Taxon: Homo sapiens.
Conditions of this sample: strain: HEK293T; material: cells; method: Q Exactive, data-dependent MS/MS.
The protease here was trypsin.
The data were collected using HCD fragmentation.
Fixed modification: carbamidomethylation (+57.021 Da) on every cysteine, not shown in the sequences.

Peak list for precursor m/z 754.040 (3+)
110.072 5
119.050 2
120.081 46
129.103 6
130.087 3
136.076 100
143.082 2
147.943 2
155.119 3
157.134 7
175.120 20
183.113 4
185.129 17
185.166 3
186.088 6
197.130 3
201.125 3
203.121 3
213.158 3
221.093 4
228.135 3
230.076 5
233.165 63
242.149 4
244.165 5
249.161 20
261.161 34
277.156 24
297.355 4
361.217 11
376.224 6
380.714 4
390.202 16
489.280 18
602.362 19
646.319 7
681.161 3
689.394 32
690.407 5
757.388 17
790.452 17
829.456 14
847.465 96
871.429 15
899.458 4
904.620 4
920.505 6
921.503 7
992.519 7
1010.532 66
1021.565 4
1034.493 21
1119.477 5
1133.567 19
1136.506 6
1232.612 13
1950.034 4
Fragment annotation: 175.120 -> y1, 361.217 -> y3, 489.280 -> y4, 602.362 -> y5, 689.394 -> y6, 790.452 -> y7, 847.465 -> y8, 1010.532 -> y9, 871.429 -> y15^2, 261.161 -> b2, 390.202 -> b3, 646.319 -> b6, 1136.506 -> b10, 829.456 -> y8-H2O, 992.519 -> y9-H2O, 1119.477 -> b10-NH3, 233.165 -> a2, 183.113 -> internal-SI-H2O, 186.088 -> internal-GQ, 201.125 -> internal-SI, 221.093 -> internal-YG, 228.135 -> internal-NL, 230.076 -> internal-ND, 242.149 -> internal-IQ, 249.161 -> internal-LY-CO, 277.156 -> internal-LY, 120.081 -> immonium F, 136.076 -> immonium Y
Best hit: FIEAGQFNDNLYGTSIQSVR as its M+1 isotope
Conf.: 90%
Elemental formula: C100H151N27O33
Calculated mass: 2258.0968 Da
Matched intensity: 78%
Bonds covered: 13 of 19
Protein's organism: Homo sapiens
Order taken from the database: F1-I2, A4-G5, F7-N10, S18-V19